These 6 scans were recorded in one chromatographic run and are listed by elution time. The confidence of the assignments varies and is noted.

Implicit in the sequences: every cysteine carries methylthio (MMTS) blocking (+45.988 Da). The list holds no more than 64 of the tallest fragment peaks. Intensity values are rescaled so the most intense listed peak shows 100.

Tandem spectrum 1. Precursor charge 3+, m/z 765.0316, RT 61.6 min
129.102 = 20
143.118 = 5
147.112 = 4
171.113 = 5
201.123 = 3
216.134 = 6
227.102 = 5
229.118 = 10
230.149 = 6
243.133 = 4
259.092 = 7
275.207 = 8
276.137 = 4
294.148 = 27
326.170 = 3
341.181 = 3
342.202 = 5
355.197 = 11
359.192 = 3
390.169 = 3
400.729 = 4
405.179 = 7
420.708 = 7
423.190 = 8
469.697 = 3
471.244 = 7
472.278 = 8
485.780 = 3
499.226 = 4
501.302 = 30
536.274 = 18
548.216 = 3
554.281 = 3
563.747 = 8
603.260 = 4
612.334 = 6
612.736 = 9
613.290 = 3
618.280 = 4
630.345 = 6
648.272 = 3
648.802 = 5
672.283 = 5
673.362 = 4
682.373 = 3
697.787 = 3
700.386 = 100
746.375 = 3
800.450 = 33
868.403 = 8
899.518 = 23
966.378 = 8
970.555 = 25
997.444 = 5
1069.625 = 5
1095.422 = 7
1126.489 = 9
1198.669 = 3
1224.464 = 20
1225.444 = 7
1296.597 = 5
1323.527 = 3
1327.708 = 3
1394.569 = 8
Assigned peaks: 147.112 -> y1 +K; 275.207 -> y2 +K; 501.302 -> y4 +PE; 630.345 -> y5 +E; 800.450 -> y7 +VA; 400.729 -> y7 2+; 899.518 -> y8 +V; 970.555 -> y9 +A; 485.780 -> y9 2+; 1069.625 -> y10 +V; 1198.669 -> y11 +E; 1327.708 -> y12 +E; 216.134 -> b2 +SK; 603.260 -> b5 +EEE; 966.378 -> b8 +S(ph)PV; 1095.422 -> b9 +E; 548.216 -> b9 2+; 1224.464 -> b10 +E; 612.736 -> b10 2+; 1323.527 -> b11 +V; 1394.569 -> b12 +A; 697.787 -> b12 2+; 129.102 -> y1-H2O; 612.334 -> y5-H2O; 672.283 -> b6-H3PO4; 868.403 -> b8-H3PO4; 997.444 -> b9-H3PO4; 499.226 -> b9-H3PO4 2+; 1126.489 -> b10-H3PO4; 563.747 -> b10-H3PO4 2+; 1296.597 -> b12-H3PO4; 648.802 -> b12-H3PO4 2+; 143.118 -> VA-CO internal; 171.113 -> VA internal; 201.123 -> VE-CO internal; 227.102 -> EP internal; 229.118 -> VE internal; 259.092 -> EE internal; 326.170 -> PVE internal; 355.197 -> PEK internal; 554.281 -> PVEEV internal
Likeliest peptide: SKEEES(ph)PVEEVAVVAEPEKK, probability 0.98
Mods: phosphorylation on S6 | Elemental formula: C95H158N23O40P | Explained intensity: 59% | Bond coverage: 12 of 19 | Taxon: Marchantia polymorpha | Stretches of unproven order: S1-K2, S6-V8, V14-A15, P17-E18

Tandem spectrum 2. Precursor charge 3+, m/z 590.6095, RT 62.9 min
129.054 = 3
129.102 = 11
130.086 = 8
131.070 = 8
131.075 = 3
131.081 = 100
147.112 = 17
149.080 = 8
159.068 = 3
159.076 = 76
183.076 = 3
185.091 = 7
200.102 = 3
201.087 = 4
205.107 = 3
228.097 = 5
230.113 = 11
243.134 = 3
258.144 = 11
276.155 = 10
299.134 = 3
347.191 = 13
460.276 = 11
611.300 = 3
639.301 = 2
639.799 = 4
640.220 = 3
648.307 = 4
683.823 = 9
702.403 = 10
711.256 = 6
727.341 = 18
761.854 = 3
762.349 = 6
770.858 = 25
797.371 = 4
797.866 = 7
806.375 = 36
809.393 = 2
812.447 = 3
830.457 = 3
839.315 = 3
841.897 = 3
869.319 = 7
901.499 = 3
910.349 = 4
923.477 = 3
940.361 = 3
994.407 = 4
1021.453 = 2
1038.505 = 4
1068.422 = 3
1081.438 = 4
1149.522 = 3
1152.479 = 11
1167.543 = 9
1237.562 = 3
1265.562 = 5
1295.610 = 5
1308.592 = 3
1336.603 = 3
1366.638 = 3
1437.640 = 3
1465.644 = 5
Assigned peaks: 147.112 -> y1 +K; 276.155 -> y2 +E; 347.191 -> y3 +A; 460.276 -> y4 +L; 702.403 -> y6 +LE; 830.457 -> y7 +Q; 901.499 -> y8 +A; 1038.505 -> y9 +D(na); 1167.543 -> y10 +E; 1295.610 -> y11 +Q; 648.307 -> y11 2+; 1366.638 -> y12 +A; 683.823 -> y12 2+; 727.341 -> y13 2+ +S; 770.858 -> y14 2+ +S; 806.375 -> y15 2+ +A; 841.897 -> y16 2+ +A; 159.076 -> b2 +SA; 230.113 -> b3 +A; 869.319 -> b9; 940.361 -> b10 +A; 1068.422 -> b11 +Q; 129.102 -> y1-H2O; 130.086 -> y1-NH3; 258.144 -> y2-H2O; 812.447 -> y7-H2O; 639.301 -> y11-H2O 2+; 639.799 -> y11-NH3 2+; 761.854 -> y14-H2O 2+; 762.349 -> y14-NH3 2+; 797.371 -> y15-H2O 2+; 797.866 -> y15-NH3 2+; 299.134 -> b4-H2O; 131.081 -> a2; 183.076 -> AE-H2O internal; 200.102 -> AQ internal; 201.087 -> AE internal; 243.134 -> LE internal
Likeliest peptide: SAASSAQEDAQLELAEK + a sodium ion in place of a proton (+21.982 Da) (site open), probability 0.90

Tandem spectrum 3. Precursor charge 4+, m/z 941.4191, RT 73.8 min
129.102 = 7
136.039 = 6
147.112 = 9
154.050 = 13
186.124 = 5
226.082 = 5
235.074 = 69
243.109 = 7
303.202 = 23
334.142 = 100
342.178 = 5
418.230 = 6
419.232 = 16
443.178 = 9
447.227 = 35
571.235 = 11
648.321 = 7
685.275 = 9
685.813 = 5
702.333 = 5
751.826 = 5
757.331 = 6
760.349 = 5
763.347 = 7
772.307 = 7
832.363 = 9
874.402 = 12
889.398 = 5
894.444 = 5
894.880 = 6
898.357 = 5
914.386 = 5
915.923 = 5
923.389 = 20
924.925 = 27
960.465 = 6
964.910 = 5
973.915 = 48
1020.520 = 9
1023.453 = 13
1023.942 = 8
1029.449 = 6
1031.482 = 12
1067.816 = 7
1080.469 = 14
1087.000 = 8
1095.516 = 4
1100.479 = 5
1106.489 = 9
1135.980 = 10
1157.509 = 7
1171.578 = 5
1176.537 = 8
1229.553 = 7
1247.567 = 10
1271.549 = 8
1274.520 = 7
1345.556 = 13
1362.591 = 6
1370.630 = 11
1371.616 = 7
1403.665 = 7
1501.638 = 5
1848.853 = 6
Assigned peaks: 147.112 -> y1 +K; 303.202 -> y3 +GV; 418.230 -> y4 +D; 648.321 -> y6 +TE; 763.347 -> y7 +D; 1274.520 -> y11; 1345.556 -> y12 +A; 1501.638 -> y14 +GV; 894.880 -> y17 2+ +GTE; 923.389 -> y18 2+ +G; 973.915 -> y19 2+ +T; 1023.453 -> y20 2+ +V; 1080.469 -> y21 2+ +N; 1229.553 -> y24 2+ +GLQ; 235.074 -> b2 +SM(ox); 334.142 -> b3 +V; 447.227 -> b4 +L; 760.349 -> b7 +PSE; 889.398 -> b8 +E; 1362.591 -> b13; 129.102 -> y1-H2O; 832.363 -> y8-H3PO4; 960.465 -> y9-H3PO4; 1176.537 -> y11-H3PO4; 1247.567 -> y12-H3PO4; 1403.665 -> y14-H3PO4; 702.333 -> y14-H3PO4 2+; 874.402 -> y18-H3PO4 2+; 914.386 -> y18-H2O 2+; 1848.853 -> y19-H3PO4; 924.925 -> y19-H3PO4 2+; 964.910 -> y19-H2O 2+; 1031.482 -> y21-H3PO4 2+; 1095.516 -> y22-H3PO4 2+; 1135.980 -> y22-NH3 2+; 419.232 -> a4; 243.109 -> QN internal; 342.178 -> QNV internal; 443.178 -> PSEE internal; 571.235 -> PSEEQ internal; 685.275 -> PSEEQN internal
Likeliest peptide: SM(ox)VLPSEEQNSSGLQNVTGGTEGVASEKS(ph)DTEDGVK, probability 0.95
Mods: oxidation on M2 and phosphorylation on S29 | Elemental formula: C148H245N42O68PS | Explained intensity: 79% | Bond coverage: 20 of 35 | Taxon: Marchantia polymorpha | Stretches of unproven order: S1-M2, P5-E7, Q9-S12, L14-Q15, G20-E22, G23-V24, S26-S29, T31-E32, G34-V35

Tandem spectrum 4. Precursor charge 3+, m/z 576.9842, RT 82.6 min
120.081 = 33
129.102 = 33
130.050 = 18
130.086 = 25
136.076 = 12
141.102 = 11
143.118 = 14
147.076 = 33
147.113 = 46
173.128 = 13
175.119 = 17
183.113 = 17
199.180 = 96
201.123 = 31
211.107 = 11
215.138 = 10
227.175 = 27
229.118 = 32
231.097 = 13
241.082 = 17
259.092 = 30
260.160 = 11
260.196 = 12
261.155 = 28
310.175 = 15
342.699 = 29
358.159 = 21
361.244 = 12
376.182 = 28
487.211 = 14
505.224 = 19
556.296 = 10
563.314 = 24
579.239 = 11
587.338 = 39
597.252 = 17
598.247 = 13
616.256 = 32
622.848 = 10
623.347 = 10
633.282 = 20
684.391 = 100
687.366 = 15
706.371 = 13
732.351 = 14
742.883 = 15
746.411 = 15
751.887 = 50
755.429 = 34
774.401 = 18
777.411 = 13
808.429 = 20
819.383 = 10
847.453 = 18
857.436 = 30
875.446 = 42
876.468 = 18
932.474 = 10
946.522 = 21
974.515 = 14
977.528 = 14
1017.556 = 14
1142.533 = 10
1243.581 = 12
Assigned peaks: 147.113 -> y1 +K; 260.196 -> y2 +I; 361.244 -> y3 +T; 587.338 -> y5 +PE; 684.391 -> y6 +P; 342.699 -> y6 2+; 755.429 -> y7 +A; 687.366 -> y13 2+; 751.887 -> y14 2+ +E; 808.429 -> y15 2+ +I; 227.175 -> b2 +II; 774.401 -> b7; 875.446 -> b8 +T; 974.515 -> b9 +V; 129.102 -> y1-H2O; 130.086 -> y1-NH3; 742.883 -> y14-H2O 2+; 857.436 -> b8-H2O; 199.180 -> a2; 847.453 -> a8; 946.522 -> a9; 173.128 -> TV-CO internal; 183.113 -> TV-H2O internal; 201.123 -> TV internal; 215.138 -> IT internal; 231.097 -> ET internal
Likeliest peptide: IIEEGPITVAPPETIK, carrying a sodium ion in place of a proton (+21.982 Da) at an undetermined site, probability 0.90
Taxon: Marchantia polymorpha

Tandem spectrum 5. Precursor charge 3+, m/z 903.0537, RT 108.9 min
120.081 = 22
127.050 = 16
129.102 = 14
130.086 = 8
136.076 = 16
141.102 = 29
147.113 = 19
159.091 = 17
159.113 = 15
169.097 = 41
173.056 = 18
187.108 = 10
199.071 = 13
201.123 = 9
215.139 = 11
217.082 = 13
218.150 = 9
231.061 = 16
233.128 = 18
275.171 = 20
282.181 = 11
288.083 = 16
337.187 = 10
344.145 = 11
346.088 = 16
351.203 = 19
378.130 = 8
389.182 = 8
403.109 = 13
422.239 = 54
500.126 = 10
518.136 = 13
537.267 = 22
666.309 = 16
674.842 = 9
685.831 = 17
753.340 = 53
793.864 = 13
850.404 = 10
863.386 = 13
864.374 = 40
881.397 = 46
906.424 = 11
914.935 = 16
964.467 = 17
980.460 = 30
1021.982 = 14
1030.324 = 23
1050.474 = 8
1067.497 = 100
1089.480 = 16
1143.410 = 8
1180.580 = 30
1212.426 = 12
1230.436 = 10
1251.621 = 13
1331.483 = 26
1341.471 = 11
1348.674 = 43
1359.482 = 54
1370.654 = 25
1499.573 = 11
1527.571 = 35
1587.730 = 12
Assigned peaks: 147.113 -> y1 +K; 218.150 -> y2 +A; 275.171 -> y3 +G; 422.239 -> y4 +F; 537.267 -> y5 +D; 666.309 -> y6 +E; 753.340 -> y7 +S; 881.397 -> y8 +Q; 980.460 -> y9 +V; 1067.497 -> y10 +S; 1180.580 -> y11 +I; 1251.621 -> y12 +A; 1348.674 -> y13 +P; 674.842 -> y13 2+; 793.864 -> y15 2+ +SE(na); 850.404 -> y16 2+ +I; 914.935 -> y17 2+ +E; 964.467 -> y18 2+ +V; 1021.982 -> y19 2+ +D; 173.056 -> b2 +GD; 288.083 -> b3 +D; 403.109 -> b4 +D; 518.136 -> b5 +D; 1359.482 -> b12; 1527.571 -> b14 +PA; 129.102 -> y1-H2O; 130.086 -> y1-NH3; 201.123 -> y2-NH3; 863.386 -> y8-H2O; 864.374 -> y8-NH3; 1050.474 -> y10-NH3; 906.424 -> y17-NH3 2+; 500.126 -> b5-H2O; 1341.471 -> b12-H2O; 1331.483 -> a12; 1499.573 -> a14; 141.102 -> PA-CO internal; 159.113 -> SV-CO internal; 169.097 -> PA internal; 187.108 -> SV internal; 199.071 -> SE-H2O internal; 217.082 -> SE internal; 231.061 -> DD internal; 282.181 -> PAI internal; 344.145 -> DVE internal; 346.088 -> DDD internal; 378.130 -> DDF internal; 120.081 -> immonium F
Likeliest peptide: GDDDDFDVEISEPAISVQSEDFGAK and a sodium ion in place of a proton (+21.982 Da), position not fixed by the fragments, probability 0.90

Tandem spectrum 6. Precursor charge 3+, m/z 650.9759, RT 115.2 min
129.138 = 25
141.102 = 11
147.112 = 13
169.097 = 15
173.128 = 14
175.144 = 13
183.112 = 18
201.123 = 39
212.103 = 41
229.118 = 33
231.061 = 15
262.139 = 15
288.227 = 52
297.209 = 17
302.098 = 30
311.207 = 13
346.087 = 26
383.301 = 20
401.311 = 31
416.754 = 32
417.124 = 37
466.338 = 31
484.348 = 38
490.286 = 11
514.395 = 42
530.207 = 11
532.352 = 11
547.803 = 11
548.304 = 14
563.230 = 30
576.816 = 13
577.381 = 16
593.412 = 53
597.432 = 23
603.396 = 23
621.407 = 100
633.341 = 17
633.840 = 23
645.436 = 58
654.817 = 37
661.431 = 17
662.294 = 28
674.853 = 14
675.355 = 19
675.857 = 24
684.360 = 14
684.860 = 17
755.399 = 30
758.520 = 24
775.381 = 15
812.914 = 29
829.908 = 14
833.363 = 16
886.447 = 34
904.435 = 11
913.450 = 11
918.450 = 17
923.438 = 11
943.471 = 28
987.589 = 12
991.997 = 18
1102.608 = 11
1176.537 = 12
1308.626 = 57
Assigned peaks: no ion series assigned
Likeliest peptide: none found

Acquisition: Organism: Marchantia polymorpha. The enzyme used for digestion was trypsin. Fragmentation was carried out by HCD, with Orbitrap Exploris 480 as the instrument.